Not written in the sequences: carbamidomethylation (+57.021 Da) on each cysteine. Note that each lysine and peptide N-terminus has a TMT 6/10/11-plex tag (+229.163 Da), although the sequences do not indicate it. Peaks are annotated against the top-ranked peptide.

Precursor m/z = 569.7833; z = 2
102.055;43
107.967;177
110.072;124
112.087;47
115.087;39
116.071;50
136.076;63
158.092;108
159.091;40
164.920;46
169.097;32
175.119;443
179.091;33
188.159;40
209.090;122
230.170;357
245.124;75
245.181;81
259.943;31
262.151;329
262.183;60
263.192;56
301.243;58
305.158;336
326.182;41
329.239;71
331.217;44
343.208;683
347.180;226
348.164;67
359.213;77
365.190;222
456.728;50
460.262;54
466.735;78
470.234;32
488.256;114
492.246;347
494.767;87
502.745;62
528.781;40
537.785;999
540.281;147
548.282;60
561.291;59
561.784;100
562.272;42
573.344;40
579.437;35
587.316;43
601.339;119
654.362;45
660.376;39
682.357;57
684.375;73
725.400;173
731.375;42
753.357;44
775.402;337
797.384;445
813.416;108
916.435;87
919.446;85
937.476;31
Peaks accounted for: 175.119 [y1+ +R], 262.151 [y2+ +S], 359.213 [b1+ +E], 488.256 [b2+ +E], 601.339 [b3+ +L], 158.092 [y1-NH3+], 245.124 [y2-NH3+], 587.316 [y5-CH4SO+], 684.375 [b4-CH4SO+], 813.416 [b5-CH4SO+], 331.217 [a1+], 460.262 [a2+], 573.344 [a3+], 537.785 [precursor-CH4SO++], 102.055 [E immonium], 112.087 [R-NH3 immonium], 230.170 [intact tag]
Proposed peptides:
1) EELM[+15.9949]ESR	0.98
PTMs: oxidation on M4
Molecular formula: C43[13C]4H80N11[15N]O18S
Mass error: -1.6 ppm
Bonds covered: 5 of 6
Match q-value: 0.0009
Protein: Lamin-B1 (Lmnb1, P14733)
Location: 292-298

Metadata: Sample source (organism): Mus musculus. Sample conditions: material: CD4+ T cell blasts; extract: streptavidin affinity purification; mixed: p110δ-AviTag vs control pull-down, unstimulated vs TCR-stimulated. Protein cleavage by trypsin. Peptides were fragmented with HCD and the spectra were recorded on Q Exactive Plus.